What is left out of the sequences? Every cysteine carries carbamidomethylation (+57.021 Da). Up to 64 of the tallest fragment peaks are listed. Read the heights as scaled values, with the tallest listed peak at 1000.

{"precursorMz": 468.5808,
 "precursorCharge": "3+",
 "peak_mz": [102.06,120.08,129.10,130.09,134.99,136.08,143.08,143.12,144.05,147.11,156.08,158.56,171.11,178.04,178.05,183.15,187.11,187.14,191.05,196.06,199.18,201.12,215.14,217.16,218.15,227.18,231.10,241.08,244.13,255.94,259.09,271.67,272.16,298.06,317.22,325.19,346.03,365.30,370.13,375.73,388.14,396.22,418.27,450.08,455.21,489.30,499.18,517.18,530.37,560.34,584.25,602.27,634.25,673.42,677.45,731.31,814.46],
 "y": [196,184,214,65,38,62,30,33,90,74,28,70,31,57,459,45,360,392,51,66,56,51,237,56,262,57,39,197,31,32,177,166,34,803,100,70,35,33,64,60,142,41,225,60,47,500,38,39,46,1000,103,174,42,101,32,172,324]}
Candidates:
1. TLEEEEIAATVAK (prob. 0.99)
Modifications: none
Elemental formula: C60H102N14O24
Explained intensity: 60%
From protein: Phenylalanine--tRNA ligase beta subunit (pheT, Q8XE32)
Protein positions: 768-780
Observed mass: 1402.721 Da
Order not fixed by the main ion series: T1-L2
Peak labels: imm(E) 102.06 | y1-H2O 129.10 | y1-NH3 130.09 | AA internal 143.08 | VA-CO internal 143.12 | y1 147.11 | VA internal 171.11 | a2 187.14 | y2-NH3 201.12 | b2 215.14 | y2 218.15 | EE-CO internal 231.10 | EE-H2O internal 241.08 | AAT internal 244.13 | EE internal 259.09 | y6-H2O++ 271.67 | y6-NH3++ 272.16 | y3 317.22 | EEE-H2O internal 370.13 | EEE internal 388.14 | y4 418.27 | b4-H2O 455.21 | y5 489.30 | EEEE internal 517.18 | y6 560.34 | b5-H2O 584.25 | b5 602.27 | y7 673.42 | b6 731.31

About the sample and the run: The sample was obtained from Escherichia coli. Minicells purified and lysed; anti-GFP pull-down of MS2-GFP-bound mRNA-protein complexes; on-bead trypsin digestion, C18 stage tips; nano-UPLC (Easy-nLC1000) 240-min gradient on Q Exactive Plus, HCD; MaxQuant/Perseus analysis. Conditions of this sample: strain: chi1488 (minicell-producing); material: minicells (cell poles); extract: anti-GFP pull-down of MS2-GFP-bound RNA, on-bead tryptic digest. Proteins were digested with trypsin. Mass spectrometer: Q Exactive Plus. Note that fragments of known charge are reported as if singly charged.